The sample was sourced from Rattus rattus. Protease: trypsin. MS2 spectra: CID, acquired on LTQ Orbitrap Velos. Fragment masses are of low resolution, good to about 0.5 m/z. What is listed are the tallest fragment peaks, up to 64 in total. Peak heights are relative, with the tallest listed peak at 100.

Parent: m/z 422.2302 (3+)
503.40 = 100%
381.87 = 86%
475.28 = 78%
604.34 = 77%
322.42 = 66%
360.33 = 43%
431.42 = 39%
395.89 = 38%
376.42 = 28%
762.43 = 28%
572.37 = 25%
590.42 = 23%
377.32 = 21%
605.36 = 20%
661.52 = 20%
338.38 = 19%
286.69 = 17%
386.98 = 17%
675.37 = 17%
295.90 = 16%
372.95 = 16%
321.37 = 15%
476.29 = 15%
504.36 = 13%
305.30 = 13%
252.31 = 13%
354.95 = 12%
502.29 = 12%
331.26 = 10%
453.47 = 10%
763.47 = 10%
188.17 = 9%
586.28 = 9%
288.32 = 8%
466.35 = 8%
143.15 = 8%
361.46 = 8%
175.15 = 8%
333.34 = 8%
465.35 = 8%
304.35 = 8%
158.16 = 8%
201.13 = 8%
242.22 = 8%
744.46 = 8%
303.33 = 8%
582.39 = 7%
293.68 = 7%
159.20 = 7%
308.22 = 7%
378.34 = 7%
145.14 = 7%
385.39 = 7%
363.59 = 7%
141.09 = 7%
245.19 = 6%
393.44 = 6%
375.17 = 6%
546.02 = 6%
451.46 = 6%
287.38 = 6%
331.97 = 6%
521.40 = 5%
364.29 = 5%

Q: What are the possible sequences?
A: (itraq8)-VVSAEDGQR, 99%

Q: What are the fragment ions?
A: 158.16 y1-NH3 | 175.15 y1 | 303.33 y2 | 322.42 b4-H2O^2+ | 331.26 b4^2+ | 338.38 y6^2+ | 360.33 y3 | 361.46 y3 isotope | 376.42 a1 | 381.87 y7^2+ | 386.98 b5-H2O^2+ | 395.89 b5^2+ | 431.42 y8^2+ | 453.47 b6^2+ | 475.28 y4 | 476.29 y4 isotope | 503.40 b2 | 504.36 b2 isotope | 546.02 b8^2+ | 586.28 y5-H2O | 590.42 b3 | 604.34 y5 | 605.36 y5 isotope | 661.52 b4 | 675.37 y6 | 762.43 y7 | 763.47 y7 isotope

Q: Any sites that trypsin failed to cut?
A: No, none.

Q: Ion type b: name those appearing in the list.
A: b2, b3, b4, b5, b6 and b8.

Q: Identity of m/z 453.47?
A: The annotation at m/z 453.47 is b6^2+, which stands for the first 6 residues (VVSAED), charge 2+.